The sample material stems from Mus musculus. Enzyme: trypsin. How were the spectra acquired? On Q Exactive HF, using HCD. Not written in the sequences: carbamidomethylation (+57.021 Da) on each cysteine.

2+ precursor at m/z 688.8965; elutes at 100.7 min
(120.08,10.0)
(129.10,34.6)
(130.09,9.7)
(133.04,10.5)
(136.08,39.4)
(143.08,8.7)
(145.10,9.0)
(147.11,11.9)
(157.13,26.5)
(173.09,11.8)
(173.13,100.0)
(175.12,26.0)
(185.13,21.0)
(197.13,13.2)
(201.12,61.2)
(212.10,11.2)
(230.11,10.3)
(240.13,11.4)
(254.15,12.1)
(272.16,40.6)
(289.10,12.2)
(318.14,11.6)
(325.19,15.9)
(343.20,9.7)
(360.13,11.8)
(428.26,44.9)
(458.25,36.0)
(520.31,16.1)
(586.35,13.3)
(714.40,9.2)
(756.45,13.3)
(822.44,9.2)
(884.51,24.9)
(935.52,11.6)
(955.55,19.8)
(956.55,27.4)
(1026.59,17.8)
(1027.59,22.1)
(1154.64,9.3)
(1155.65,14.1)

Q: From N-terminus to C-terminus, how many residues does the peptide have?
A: It contains 13 residues.

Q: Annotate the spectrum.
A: 147.11 y1 +K | 520.31 y4 +PYI | 822.44 y7 +TSN | 935.52 y8 +L | 185.13 b2 +AL | 343.20 b4 +AS | 129.10 y1-H2O | 130.09 y1-NH3 | 325.19 b4-H2O | 157.13 a2 | 254.15 int LAS-H2O | 272.16 int LAS | 136.08 imm Y

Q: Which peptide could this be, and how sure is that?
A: ALASVLTSNPYIK - fairly high, 90%; ALSAVLTSNPYIK - very low, 10%
The peaks leave doubt about the order of one residue pair.

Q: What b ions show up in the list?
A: b2 and b4.

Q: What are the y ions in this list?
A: y1, y4, y7 and y8.

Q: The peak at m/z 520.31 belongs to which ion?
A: That's y4 at m/z 520.31, in other words the last 4 residues (PYIK), charge 1+.

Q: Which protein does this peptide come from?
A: Leucine-rich repeat-containing protein 74B (Lrrc74b, Q14BP6), residues 96 to 108.